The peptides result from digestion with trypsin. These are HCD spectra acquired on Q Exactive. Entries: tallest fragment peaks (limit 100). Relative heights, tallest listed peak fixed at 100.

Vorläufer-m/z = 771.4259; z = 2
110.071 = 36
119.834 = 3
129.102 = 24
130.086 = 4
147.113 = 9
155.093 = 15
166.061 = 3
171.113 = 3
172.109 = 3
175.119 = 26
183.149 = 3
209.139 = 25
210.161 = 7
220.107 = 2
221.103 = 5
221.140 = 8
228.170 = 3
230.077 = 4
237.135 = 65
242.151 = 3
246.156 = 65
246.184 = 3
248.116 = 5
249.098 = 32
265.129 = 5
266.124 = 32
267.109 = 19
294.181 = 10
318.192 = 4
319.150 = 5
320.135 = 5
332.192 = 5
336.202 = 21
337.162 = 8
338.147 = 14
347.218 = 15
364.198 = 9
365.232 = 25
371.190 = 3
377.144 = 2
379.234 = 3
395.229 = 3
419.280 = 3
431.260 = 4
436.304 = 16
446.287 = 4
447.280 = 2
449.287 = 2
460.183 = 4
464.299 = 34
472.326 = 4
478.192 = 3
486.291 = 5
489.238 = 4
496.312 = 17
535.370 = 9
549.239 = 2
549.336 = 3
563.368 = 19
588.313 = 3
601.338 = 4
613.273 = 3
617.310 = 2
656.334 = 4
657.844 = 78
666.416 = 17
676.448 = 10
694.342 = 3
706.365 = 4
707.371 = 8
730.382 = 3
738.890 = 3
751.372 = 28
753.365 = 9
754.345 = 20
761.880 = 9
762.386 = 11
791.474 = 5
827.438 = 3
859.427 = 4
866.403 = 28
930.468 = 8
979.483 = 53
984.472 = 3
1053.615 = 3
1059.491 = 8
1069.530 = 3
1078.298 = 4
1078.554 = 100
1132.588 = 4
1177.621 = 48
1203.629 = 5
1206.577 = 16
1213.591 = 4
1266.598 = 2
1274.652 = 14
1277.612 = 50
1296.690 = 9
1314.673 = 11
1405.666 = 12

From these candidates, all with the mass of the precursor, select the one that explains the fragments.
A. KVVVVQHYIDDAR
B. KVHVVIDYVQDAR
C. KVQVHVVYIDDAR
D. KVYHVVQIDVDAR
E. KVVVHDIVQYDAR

Answer: B
The matched b and y ions number 7 for A, 20 for B, 7 for C, 7 for D and 11 for E.

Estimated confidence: 99%
Peak labels: 1078.554 (y9) | 657.844 (y11^2+) | 237.135 (internal VH) | 246.156 (y2) | 979.483 (y8) | 1177.621 (y10) | 110.071 (imm(H)) | 464.299 (b4) | 751.372 (y6) | 866.403 (y7) | 175.119 (y1) | 209.139 (internal VH-CO) | 365.232 (b3) | 336.202 (internal VHV) | 563.368 (b5) | 436.304 (a4) | 347.218 (b3-H2O) | 1314.673 (y11) | 676.448 (b6) | 1296.690 (b11) | 535.370 (a5) | 707.371 (y12^2+) | 210.161 (b2-H2O) | 791.474 (b7) | 446.287 (b4-H2O) | 489.238 (y4) | 588.313 (y5) | 1053.615 (b9) | 228.170 (b2) | 449.287 (internal HVVI) | 447.280 (b4-NH3)